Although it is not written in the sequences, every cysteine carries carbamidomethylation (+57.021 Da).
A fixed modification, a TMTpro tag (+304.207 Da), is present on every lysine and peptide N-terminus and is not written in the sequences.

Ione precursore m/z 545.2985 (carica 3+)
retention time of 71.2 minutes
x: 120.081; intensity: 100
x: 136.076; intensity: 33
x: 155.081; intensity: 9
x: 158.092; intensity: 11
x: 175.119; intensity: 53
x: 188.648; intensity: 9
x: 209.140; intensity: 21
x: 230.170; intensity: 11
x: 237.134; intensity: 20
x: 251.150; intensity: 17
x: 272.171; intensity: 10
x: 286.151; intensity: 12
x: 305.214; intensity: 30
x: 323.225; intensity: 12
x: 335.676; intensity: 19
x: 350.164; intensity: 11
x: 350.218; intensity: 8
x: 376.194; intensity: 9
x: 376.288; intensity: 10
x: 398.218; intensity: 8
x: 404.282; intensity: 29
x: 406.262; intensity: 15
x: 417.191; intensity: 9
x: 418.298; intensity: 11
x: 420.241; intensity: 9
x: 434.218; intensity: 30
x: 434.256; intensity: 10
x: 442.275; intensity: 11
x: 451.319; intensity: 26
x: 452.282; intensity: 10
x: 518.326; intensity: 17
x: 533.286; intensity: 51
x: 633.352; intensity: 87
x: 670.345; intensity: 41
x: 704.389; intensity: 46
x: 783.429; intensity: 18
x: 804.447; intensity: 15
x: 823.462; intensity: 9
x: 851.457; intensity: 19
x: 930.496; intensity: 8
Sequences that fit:
  VNDAFLHVMQR (confident)
Modified residues: only the fixed ones
Chemical formula: C66[13C]7H117N19[15N]2O19S
Monoisotopic mass: 1632.8731 Da
Error: +0.4 ppm
Cleavages seen: 9 of 10
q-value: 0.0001
Precursor neutral mass: 1632.874 Da
Peak assignments: [(120.081, "immonium F"), (158.092, "y1-17"), (175.119, "y1"), (209.140, "internal HV-28"), (237.134, "internal HV"), (251.150, "internal LH"), (286.151, "y2-17"), (305.214, "intact tag"), (335.676, "y5^2+"), (350.218, "internal LHV"), (376.288, "a1"), (398.218, "internal FLH"), (404.282, "b1"), (417.191, "y3-17"), (434.218, "y3"), (518.326, "b2"), (533.286, "y4"), (633.352, "b3"), (670.345, "y5"), (704.389, "b4"), (783.429, "y6"), (823.462, "a5"), (851.457, "b5"), (930.496, "y7")]

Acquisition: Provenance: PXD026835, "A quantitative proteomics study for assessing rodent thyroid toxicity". Material from Rattus norvegicus was analysed. Experimental condition: strain: Wistar (RjHan:WI), male; material: liver; fraction: 2. The proteins underwent trypsin digestion. Fragmentation: HCD; instrument: Q Exactive HF.